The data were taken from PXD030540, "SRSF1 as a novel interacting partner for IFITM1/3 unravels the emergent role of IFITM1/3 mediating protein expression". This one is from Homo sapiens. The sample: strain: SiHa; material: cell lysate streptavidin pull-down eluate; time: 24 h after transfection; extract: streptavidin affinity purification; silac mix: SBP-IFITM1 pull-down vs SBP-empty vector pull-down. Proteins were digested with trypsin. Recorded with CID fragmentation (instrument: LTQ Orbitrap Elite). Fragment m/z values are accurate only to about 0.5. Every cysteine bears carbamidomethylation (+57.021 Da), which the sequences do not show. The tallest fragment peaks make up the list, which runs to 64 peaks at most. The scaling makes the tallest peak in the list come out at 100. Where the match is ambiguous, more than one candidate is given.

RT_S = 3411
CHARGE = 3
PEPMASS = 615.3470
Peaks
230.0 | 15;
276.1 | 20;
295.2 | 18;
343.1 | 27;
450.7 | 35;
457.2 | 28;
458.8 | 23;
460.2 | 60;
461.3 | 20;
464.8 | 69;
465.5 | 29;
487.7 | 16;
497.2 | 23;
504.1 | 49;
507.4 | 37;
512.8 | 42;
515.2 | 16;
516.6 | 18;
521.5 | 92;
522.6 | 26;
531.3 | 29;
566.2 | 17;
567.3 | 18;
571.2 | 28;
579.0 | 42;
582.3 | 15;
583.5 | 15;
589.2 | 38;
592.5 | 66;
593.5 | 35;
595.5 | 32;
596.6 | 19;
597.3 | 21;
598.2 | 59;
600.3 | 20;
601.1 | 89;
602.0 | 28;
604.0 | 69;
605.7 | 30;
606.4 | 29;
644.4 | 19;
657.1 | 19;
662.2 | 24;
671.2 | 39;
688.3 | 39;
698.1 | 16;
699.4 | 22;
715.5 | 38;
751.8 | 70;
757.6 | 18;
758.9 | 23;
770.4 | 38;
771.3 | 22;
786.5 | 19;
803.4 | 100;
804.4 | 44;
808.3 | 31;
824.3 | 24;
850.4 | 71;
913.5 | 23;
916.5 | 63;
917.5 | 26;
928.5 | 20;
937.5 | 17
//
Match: TKIPAVFK(carb)IDALNENK
ID confidence: 35%
Annotation: 230.0 b_2, 343.1 b_3, 458.8 y_8^2, 464.8 b_8^2, 504.1 y_4, 521.5 b_9^2, 579.0 b_10^2, 600.3 y_5-NH3, 671.2 b_12^2, 688.3 y_6, 751.8 y_13^2, 757.6 b_7, 803.4 y_7, 804.4 y_7 M+1, 808.3 y_14^2, 916.5 y_8, 917.5 y_8 M+1, 928.5 b_8